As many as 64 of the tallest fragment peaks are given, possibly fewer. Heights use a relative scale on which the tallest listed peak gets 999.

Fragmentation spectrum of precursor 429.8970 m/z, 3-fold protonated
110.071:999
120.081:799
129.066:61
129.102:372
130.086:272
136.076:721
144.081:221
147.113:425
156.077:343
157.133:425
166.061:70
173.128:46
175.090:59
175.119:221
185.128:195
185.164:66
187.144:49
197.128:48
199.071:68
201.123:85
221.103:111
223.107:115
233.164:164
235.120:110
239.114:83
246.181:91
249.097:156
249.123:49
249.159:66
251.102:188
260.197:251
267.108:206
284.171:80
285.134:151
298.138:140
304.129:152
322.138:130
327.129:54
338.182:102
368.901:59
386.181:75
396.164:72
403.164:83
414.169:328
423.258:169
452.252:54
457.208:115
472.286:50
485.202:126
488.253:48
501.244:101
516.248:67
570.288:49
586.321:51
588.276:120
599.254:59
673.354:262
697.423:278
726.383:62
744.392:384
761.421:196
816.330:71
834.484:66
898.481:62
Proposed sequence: LFEHPSM[Oxidation]AIVK (90%)
Monoisotopic mass: 1286.6693 Da | Intensity explained: 39% | Backbone bonds with an ion: 4 of 10 | Order not fixed by the main ion series: L1-E3, P5-I9
Fragment ions: 147.11 is y1, 246.18 is y2, 761.42 is y7, 898.48 is y8, 129.10 is y1-H2O, 130.09 is y1-NH3, 697.42 is y7-CH4SO, 744.39 is y7-NH3, 834.48 is y8-CH4SO, 233.16 is a2, 403.16 is int. PSM[Oxidation]A, 516.25 is int. PSM[Oxidation]AI, 110.07 is immonium H, 120.08 is immonium F

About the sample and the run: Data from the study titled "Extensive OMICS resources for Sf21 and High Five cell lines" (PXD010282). Organisms in this study: Spodoptera frugiperda and Trichoplusia ni. Recorded for this sample: strain: Sf21; material: cells; extract: tryptic peptides, high pH reversed-phase prefractionated; method: MaxQuant Andromeda peak list, HCD FTMS. Proteolysis: trypsin. Where isotope peaks gave a fragment's charge, it was converted to its singly charged m/z.